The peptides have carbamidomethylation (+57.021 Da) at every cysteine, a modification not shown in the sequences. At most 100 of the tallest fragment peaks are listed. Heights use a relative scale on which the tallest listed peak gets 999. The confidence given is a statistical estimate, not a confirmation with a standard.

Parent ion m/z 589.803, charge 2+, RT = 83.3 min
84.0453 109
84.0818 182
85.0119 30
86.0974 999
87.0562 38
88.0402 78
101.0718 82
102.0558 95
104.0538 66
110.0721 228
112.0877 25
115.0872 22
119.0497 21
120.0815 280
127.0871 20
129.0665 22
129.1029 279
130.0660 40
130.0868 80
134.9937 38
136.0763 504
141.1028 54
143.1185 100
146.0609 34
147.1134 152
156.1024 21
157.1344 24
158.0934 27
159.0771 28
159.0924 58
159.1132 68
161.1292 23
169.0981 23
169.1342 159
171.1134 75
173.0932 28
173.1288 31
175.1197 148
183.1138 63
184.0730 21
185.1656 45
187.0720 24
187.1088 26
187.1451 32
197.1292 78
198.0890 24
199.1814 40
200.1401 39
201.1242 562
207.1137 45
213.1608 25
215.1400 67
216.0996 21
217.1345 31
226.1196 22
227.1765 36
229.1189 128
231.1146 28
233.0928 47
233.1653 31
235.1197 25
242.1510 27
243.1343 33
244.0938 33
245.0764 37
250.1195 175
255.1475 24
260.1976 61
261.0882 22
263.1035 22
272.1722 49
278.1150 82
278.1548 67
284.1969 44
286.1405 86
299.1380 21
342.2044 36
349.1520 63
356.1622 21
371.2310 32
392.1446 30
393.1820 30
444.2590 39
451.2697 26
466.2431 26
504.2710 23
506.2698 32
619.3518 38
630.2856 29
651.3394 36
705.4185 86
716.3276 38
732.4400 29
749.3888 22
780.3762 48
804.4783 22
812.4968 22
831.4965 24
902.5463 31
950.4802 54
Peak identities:
147.11  y1 +K
260.20  y2 +I
504.27  y4 +DE
651.34  y5 +F
780.38  y6 +E
950.48  y8 +GL
229.12  b2 +DL
286.14  b3 +G
129.10  y1-H2O
130.09  y1-NH3
371.23  y3-H2O
88.04  a1
201.12  a2
284.20  int LGL
392.14  int EFD
84.05  imm(E-H2O)
84.08  imm(K-NH3)
86.10  imm(L/I)
102.06  imm(E)
120.08  imm(F)
Best candidate: DLGLEFDEIK
ID confidence: 90%
Next best: none close
Modifications: none | Formula: C53H83N11O19 | Monoisotopic mass: 1177.5867 Da | Share of listed intensity explained: 46% | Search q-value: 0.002 | Residues the ladder does not order: D1-L2, D7-E8

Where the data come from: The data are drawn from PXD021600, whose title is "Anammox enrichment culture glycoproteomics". Organisms in this study: Candidatus Kuenenia stuttgartensis and Candidatus Brocadia sapporoensis. The sample: material: enrichment culture biomass. Cleaved with trypsin. Note that the data were acquired on Q Exactive with HCD fragmentation.